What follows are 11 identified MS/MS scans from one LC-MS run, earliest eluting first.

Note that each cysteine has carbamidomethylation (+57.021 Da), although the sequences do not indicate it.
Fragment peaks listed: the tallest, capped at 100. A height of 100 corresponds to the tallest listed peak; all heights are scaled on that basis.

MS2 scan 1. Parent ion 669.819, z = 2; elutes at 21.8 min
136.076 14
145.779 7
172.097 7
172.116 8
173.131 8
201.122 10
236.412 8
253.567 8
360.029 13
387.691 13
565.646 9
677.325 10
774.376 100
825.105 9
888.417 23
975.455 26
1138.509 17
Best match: VTYSNPASDAASR (prob. 90%)
Modified residues: none; Elemental formula: C55H87N17O22; Bond coverage: 5 of 12; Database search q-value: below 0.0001; From protein: Putative ribosomal N-acetyltransferase YdaF (ydaF1, A0A0D8FW25); Protein positions: 187-199; Observed mass: 1337.623 Da
Annotated peaks: 136.08: immonium Y; 173.13: a2+; 201.12: b2+; 387.69: y8++; 677.33: y7+; 774.38: y8+; 888.42: y9+; 975.46: y10+; 1138.51: y11+

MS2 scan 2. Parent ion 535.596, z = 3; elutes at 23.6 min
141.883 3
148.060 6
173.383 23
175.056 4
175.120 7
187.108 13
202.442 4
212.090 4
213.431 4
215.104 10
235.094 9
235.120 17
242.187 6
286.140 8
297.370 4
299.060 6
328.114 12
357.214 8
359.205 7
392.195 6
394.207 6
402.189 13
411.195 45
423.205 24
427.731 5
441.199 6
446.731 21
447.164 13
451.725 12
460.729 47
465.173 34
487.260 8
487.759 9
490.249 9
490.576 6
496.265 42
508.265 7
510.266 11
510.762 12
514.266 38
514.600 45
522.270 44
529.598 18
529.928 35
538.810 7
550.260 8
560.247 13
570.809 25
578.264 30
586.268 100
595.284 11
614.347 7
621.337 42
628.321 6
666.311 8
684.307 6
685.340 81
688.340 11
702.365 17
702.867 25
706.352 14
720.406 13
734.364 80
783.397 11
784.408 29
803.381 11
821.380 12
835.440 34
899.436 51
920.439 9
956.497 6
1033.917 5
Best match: HPDDLKDVVYTM(ox)R (prob. 99%)
Modified residues: oxidation on M12; Elemental formula: C69H109N19O23S; Bond coverage: 11 of 12; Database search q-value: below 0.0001; From protein: Coproheme decarboxylase (FEAC_07300, A0A0D8FWF2); Protein positions: 204-216; Observed mass: 1603.766 Da
Annotated peaks: 175.12: y1+; 187.11: int DV-CO; 215.10: int DV; 235.12: b2+; 242.19: int LK; 328.11: int PDD; 357.21: int DLK; 359.21: y3-CH4SO+; 402.19: b7-H2O++; 411.20: b7++; 423.21: y3+; 441.20: int PDDL; 447.16: b4-H2O+; 451.73: b8-H2O++; 460.73: b8++; 465.17: b4+; 510.27: b9++; 514.27: y8++; 522.27: y4-CH4SO+; 529.60: parent-H2O+++; 529.93: parent-NH3+++; 538.81: y9-CH4SO++; 550.26: a5+; 560.25: b5-H2O+; 570.81: y9++; 578.26: b5+; 586.27: y4+; 621.34: y5-CH4SO+; 628.32: y10++; 685.34: y5+; 688.34: b6-H2O+; 702.37: y12-CH4SO++; 702.87: y12-CH4SO++ 13C; 706.35: b6+; 720.41: y6-CH4SO+; 734.36: y12++; 784.41: y6+; 803.38: b7-H2O+; 821.38: b7+; 899.44: y7+; 920.44: b8+

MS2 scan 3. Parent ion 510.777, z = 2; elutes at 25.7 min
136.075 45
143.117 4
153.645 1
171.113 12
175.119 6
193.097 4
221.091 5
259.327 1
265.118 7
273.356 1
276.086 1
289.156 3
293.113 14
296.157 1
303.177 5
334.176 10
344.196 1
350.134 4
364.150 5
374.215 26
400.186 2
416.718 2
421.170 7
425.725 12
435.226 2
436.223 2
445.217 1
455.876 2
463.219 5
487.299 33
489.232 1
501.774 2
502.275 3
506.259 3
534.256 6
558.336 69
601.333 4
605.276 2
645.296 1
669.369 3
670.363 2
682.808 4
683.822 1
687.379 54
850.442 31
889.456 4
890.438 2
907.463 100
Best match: IGYEALAQR (prob. 99%)
Modified residues: none; Elemental formula: C45H73N13O14; Bond coverage: 8 of 8; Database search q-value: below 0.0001; From protein: Multifunctional 2-oxoglutarate metabolism enzyme (kgd, A0A0D8FS52); Protein positions: 1178-1186; Observed mass: 1019.539 Da
Annotated peaks: 136.08: immonium Y; 143.12: a2+; 171.11: b2+; 175.12: y1+; 193.10: int GY-CO; 221.09: int GY; 265.12: int YE-CO; 293.11: int YE; 303.18: y2+; 334.18: b3+; 344.20: y6++; 350.13: int GYE; 364.15: int YEA; 374.22: y3+; 416.72: y7-H2O++; 421.17: int GYEA; 425.73: y7++; 435.23: a4+; 463.22: b4+; 487.30: y4+; 501.77: parent-H2O++; 502.28: parent-H2O++ 13C; 506.26: a5+; 534.26: b5+; 558.34: y5+; 669.37: y6-H2O+; 687.38: y6+; 850.44: y7+; 889.46: y8-H2O+; 890.44: y8-NH3+; 907.46: y8+

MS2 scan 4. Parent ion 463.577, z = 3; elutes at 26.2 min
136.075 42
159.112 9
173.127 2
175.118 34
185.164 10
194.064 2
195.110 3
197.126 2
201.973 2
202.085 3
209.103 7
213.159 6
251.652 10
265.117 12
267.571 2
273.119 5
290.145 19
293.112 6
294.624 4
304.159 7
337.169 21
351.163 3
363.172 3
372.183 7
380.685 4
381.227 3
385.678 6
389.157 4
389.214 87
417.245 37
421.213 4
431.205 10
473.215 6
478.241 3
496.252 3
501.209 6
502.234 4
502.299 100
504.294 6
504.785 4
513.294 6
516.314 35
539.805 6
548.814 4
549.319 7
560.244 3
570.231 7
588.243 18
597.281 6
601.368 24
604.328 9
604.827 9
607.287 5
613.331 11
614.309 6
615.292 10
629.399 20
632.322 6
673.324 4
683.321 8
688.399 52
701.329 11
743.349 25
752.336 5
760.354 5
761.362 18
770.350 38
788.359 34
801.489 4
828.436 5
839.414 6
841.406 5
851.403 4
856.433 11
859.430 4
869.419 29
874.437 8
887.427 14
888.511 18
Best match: YEAHSISVIVDR (prob. 99%)
Modified residues: none; Elemental formula: C61H97N17O20; Bond coverage: 11 of 11; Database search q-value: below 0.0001; From protein: UvrABC system protein A (uvrA, A0A0D8FX64); Protein positions: 198-209; Observed mass: 1387.709 Da
Annotated peaks: 136.08: immonium Y; 175.12: y1+; 185.16: int VI-CO; 195.11: y3++; 209.10: int AH; 213.16: int VI; 251.65: y4++; 265.12: a2+; 273.12: y2-NH3+; 290.15: y2+; 293.11: b2+; 294.62: b5++; 351.16: b6++; 372.18: y3-NH3+; 385.68: b7-H2O++; 389.21: y3+; 473.22: a4+; 501.21: b4+; 502.30: y4+; 504.79: y9-NH3++; 513.29: y9++; 539.81: y10-H2O++; 548.81: y10++; 560.24: a5+; 570.23: b5-H2O+; 588.24: b5+; 601.37: y5+; 604.33: y11-H2O++; 604.83: y11-H2O++ 13C; 613.33: y11++; 683.32: b6-H2O+; 688.40: y6+; 701.33: b6+; 770.35: b7-H2O+; 788.36: b7+; 801.49: y7+; 859.43: a8+; 869.42: b8-H2O+; 887.43: b8+; 888.51: y8+

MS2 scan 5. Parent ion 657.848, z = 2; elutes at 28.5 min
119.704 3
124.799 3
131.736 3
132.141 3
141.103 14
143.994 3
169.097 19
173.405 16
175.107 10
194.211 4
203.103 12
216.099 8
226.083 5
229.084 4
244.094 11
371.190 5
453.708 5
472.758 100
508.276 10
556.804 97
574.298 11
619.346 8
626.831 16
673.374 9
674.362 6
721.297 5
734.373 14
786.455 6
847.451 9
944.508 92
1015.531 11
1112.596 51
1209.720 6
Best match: TTPAPLDTELTR (prob. 99%)
Modified residues: none; Elemental formula: C56H95N15O21; Bond coverage: 6 of 11; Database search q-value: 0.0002; From protein: 2-succinyl-5-enolpyruvyl-6-hydroxy-3-cyclohexene-1-carboxylate synthase (menD, A0A0D8FS97); Protein positions: 210-221; Observed mass: 1313.681 Da
Annotated peaks: 141.10: int PA-CO; 169.10: int PA; 175.11: a2+; 203.10: b2+; 371.19: b4+; 472.76: y8++; 508.28: y9++; 556.80: y10++; 619.35: y5+; 734.37: y6+; 847.45: y7+; 944.51: y8+; 1015.53: y9+; 1112.60: y10+

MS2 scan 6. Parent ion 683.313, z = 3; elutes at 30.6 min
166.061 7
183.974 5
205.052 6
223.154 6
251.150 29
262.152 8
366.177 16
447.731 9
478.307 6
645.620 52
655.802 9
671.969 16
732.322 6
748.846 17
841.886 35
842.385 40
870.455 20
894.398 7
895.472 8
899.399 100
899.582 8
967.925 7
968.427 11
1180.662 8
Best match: LHDWWTAEDREAFESR (prob. 90%)
Modified residues: none; Elemental formula: C91H126N26O29; Bond coverage: 7 of 15; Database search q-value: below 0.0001; From protein: Neutral endopeptidase (pepO, A0A0D8FS07); Protein positions: 509-524; Observed mass: 2046.917 Da
Annotated peaks: 223.15: a2+; 251.15: b2+; 262.15: y2+; 366.18: b3+; 447.73: y7++; 645.62: y15+++; 655.80: b10++; 748.85: y12++; 841.89: y13++; 842.39: y13++ 13C; 899.40: y14++; 967.93: y15++; 968.43: y15++ 13C

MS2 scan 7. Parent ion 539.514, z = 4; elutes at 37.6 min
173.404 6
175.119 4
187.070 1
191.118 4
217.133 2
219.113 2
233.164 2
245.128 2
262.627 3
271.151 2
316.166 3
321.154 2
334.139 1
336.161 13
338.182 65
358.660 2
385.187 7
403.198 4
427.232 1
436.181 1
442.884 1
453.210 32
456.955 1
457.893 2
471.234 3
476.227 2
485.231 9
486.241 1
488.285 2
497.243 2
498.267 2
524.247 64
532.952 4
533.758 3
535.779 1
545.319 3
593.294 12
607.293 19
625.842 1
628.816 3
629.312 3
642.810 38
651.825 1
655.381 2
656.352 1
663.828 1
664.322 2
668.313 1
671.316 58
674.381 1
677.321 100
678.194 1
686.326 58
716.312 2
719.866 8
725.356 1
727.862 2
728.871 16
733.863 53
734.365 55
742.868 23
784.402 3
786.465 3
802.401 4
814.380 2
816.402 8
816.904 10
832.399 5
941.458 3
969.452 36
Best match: NRPETFSHPFASLFADYR (prob. 99%)
Modified residues: none; Elemental formula: C99H139N27O28; Bond coverage: 13 of 17; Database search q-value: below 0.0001; From protein: DUF962 domain-containing protein (FEAC_11870, A0A0D8FVB2); Protein positions: 63-80; Observed mass: 2154.027 Da
Annotated peaks: 175.12: y1+; 187.07: int AD; 191.12: int FA-CO; 217.13: int PF-CO; 219.11: int FA; 245.13: int PF; 262.63: y4++; 271.15: b2+; 316.17: int PFA; 321.15: y2-NH3+; 334.14: int FAD; 336.16: y5++; 338.18: y2+; 403.20: int PFAS; 436.18: y3-NH3+; 453.21: y3+; 476.23: b8-H2O++; 485.23: b8++; 497.24: b4+; 524.25: y4+; 533.76: b9++; 607.29: b10++; 642.81: b11++; 671.32: y5+; 677.32: b12-H2O++; 686.33: b12++; 733.86: b13-H2O++; 734.37: b13-H2O++ 13C; 742.87: b13++; 784.40: y6+; 814.38: b7-H2O+; 816.40: b14++; 816.90: b14++ 13C; 832.40: b7+; 941.46: a8+; 969.45: b8+

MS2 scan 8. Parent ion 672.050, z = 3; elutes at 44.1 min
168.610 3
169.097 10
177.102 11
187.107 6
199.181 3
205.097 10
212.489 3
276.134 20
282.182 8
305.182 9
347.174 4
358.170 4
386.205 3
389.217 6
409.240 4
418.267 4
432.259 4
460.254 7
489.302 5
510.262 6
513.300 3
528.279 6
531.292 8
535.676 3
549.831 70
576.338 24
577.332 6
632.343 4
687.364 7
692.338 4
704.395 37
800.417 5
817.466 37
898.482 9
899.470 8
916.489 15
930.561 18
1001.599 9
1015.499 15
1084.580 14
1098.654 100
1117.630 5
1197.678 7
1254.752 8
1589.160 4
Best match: GFALAATQGVPAILQSAISAK (prob. 99%)
Modified residues: none; Elemental formula: C91H152N24O27; Bond coverage: 16 of 20; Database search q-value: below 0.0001; From protein: Low-affinity putrescine importer PlaP (plaP2, A0A0D8FT58); Protein positions: 299-319; Observed mass: 2013.128 Da
Annotated peaks: 169.10: int PA; 177.10: a2+; 205.10: b2+; 276.13: b3+; 282.18: int PAI; 305.18: y3+; 358.17: int ATQG; 386.21: int TQGV; 389.22: b4+; 409.24: y8++; 418.27: y4+; 432.26: a5+; 460.25: b5+; 489.30: y5+; 531.29: b6+; 549.83: y11++; 576.34: y6+; 632.34: b7+; 687.36: y7-NH3+; 704.40: y7+; 898.48: b10-H2O+; 899.47: b10-NH3+; 916.49: b10+; 930.56: y9+; 1001.60: y10+; 1084.58: b12+; 1098.65: y11+; 1197.68: b13+; 1254.75: y13+

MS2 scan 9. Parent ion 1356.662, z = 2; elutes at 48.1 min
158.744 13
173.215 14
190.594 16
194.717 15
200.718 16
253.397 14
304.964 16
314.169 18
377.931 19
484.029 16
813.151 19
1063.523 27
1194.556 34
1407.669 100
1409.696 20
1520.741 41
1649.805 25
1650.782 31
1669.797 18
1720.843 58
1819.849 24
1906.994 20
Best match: LAEIYDTSVAELGGVMSEDLTEELK (prob. 90%)
Modified residues: none; Elemental formula: C117H190N26O45S; Bond coverage: 7 of 24; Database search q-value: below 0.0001; From protein: Bacterial proteasome activator (FEAC_21080, A0A0D8FSK4); Protein positions: 68-92; Observed mass: 2711.309 Da
Annotated peaks: 314.17: b3+; 1063.52: b10+; 1194.56: y10+; 1407.67: y13+; 1520.74: y14+; 1649.81: b16+; 1720.84: y16+

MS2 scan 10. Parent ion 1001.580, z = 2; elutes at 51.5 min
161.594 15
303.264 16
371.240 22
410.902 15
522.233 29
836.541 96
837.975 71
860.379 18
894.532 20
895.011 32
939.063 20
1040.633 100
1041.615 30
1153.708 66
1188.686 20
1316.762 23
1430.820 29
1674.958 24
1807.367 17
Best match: LTLPFNYLGFPALALPVR (prob. 90%)
Modified residues: none; Elemental formula: C99H152N22O22; Bond coverage: 8 of 17; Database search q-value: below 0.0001; From protein: Glutamyl-tRNA(Gln) amidotransferase subunit A (gatA2, A0A0D8FT49); Protein positions: 317-334; Observed mass: 2001.145 Da
Annotated peaks: 371.24: y3+; 522.23: int PFNY; 836.54: y8+; 837.98: y15++; 894.53: y16++; 1040.63: y10+; 1153.71: y11+; 1316.76: y12+; 1430.82: y13+; 1674.96: y15+

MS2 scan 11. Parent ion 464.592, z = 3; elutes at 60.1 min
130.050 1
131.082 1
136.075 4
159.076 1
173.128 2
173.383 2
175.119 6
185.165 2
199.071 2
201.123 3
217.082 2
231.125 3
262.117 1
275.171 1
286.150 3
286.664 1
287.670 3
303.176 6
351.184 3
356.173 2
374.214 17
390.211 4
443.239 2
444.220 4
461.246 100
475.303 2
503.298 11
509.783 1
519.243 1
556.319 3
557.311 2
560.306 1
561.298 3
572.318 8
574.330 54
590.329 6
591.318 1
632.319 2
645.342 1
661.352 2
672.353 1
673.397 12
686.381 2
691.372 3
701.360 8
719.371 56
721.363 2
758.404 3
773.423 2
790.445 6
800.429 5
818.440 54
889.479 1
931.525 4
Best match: KGGFLSEVISAQR (prob. 99%)
Modified residues: none; Elemental formula: C61H102N18O19; Bond coverage: 9 of 12; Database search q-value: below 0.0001; From protein: Uncharacterized protein (FEAC_18280, A0A0D8FTL5); Protein positions: 50-62; Observed mass: 1390.754 Da
Annotated peaks: 131.08: int SA-CO; 159.08: int SA; 173.13: int LS-CO; 175.12: y1+; 199.07: int SE-H2O; 201.12: int LS; 217.08: int SE; 231.13: y4++; 262.12: int GGF; 286.15: y2-NH3+; 286.66: b6-H2O++; 287.67: y5++; 303.18: y2+; 351.18: b7-H2O++; 374.21: y3+; 390.21: b4+; 443.24: y4-H2O+; 444.22: y4-NH3+; 461.25: y4+; 475.30: a5+; 503.30: b5+; 509.78: b10++; 556.32: y5-H2O+; 572.32: b6-H2O+; 574.33: y5+; 590.33: b6+; 673.40: y6+; 691.37: a7+; 701.36: b7-H2O+; 719.37: b7+; 790.45: a8+; 800.43: b8-H2O+; 818.44: b8+; 889.48: y8+; 931.53: b9+

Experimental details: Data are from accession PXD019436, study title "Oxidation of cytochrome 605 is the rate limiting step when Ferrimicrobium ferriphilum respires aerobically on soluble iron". Taxon: Ferrimicrobium acidiphilum DSM 19497. Sample details: strain: DSM 19497; material: cells. The proteins were cleaved with trypsin. How were the spectra acquired? On Orbitrap Fusion, using HCD.